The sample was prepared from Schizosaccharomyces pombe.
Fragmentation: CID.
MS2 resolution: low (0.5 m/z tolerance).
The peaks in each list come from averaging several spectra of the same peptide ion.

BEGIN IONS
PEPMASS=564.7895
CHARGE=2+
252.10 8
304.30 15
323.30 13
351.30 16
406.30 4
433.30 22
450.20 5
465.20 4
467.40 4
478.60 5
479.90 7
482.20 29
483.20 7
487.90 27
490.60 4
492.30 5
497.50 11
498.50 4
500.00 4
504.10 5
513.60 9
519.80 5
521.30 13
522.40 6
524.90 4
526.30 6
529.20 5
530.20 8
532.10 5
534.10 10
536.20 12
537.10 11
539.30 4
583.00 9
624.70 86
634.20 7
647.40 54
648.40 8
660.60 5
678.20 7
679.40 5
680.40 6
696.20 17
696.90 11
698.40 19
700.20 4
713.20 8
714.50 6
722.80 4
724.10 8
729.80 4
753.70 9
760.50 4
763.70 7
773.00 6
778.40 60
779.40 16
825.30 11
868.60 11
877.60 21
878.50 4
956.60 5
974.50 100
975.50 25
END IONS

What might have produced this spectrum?
1. GPPVMTLEER (99%)

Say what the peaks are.
974.50: y8 | 778.40: y6 | 647.40: y5 | 482.20: b5 | 487.90: y8^2+ | 975.50: y8 iso1 | 433.30: y3 | 877.60: y7 | 696.20: b7 | 351.30: b4 | 779.40: y6 iso1 | 304.30: y2 | 323.30: a4 | 825.30: b8 | 252.10: b3 | 648.40: y5 iso1 | 483.20: b5 iso1 | 956.60: y8-18 | 878.50: y7 iso1 | 760.50: y6-18

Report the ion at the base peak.
What appears at m/z 974.50 is y8, namely the last 8 residues (PVMTLEER), charge 1+.